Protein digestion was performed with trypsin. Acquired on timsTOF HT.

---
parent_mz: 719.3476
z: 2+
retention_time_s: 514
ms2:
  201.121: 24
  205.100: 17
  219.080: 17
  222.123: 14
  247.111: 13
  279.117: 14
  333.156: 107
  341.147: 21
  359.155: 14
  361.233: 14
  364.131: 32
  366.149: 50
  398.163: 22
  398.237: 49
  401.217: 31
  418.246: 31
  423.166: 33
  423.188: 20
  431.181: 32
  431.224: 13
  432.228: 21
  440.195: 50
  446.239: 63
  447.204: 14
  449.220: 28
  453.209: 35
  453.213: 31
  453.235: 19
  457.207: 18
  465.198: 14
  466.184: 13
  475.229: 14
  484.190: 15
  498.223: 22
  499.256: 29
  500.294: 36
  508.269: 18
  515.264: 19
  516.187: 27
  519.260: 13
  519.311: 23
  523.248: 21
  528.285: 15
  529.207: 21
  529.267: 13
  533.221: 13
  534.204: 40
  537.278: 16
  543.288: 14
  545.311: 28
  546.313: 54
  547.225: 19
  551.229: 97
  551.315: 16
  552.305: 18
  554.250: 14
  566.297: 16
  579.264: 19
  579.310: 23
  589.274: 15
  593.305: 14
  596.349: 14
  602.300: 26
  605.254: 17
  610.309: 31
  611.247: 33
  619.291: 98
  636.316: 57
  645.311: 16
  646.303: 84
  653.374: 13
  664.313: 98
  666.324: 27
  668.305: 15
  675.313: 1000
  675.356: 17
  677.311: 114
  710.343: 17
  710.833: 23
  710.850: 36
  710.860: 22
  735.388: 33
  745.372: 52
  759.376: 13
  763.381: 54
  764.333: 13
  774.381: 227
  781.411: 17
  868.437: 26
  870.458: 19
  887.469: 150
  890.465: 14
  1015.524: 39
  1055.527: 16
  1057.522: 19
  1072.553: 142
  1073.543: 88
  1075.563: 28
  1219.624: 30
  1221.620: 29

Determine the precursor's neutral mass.
1436.681 Da, calculated as (m/z − 1.00728) × 2.

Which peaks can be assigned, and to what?
449.220 y4; 675.313 y6 +PE; 774.381 y7 +V; 887.469 y8 +L; 1015.524 y9 +Q; 508.269 y9^2; 1072.553 y10 +G; 1219.624 y11 +F; 610.309 y11^2; 219.080 b2 +SM; 366.149 b3 +F; 423.166 b4 +G; 551.229 b5 +Q; 664.313 b6 +L; 763.381 b7 +V; 499.256 y9-H2O^2; 1055.527 y10-NH3; 533.221 b5-H2O; 534.204 b5-NH3; 646.303 b6-H2O; 745.372 b7-H2O; 636.316 a6; 735.388 a7; 710.343 p-H2O^2; 710.833 p-NH3^2; 279.117 internal MF; 333.156 internal FGQ; 341.147 internal PEN; 398.237 internal GQLV; 446.239 internal FGQL; 529.207 internal PENGM

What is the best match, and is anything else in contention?
SMFGQLVPENGMK (prob. 99%)

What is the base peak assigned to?
m/z 675.313 is y6: the last 6 residues (PENGMK), charge 1+.

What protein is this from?
Beta-xylanase (CHGG_00030, Q2HIC4), residues 54 to 66.

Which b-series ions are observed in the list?
b2, b3, b4, b5, b6 and b7.

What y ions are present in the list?
y4, y6, y7, y8, y9, y10 and y11.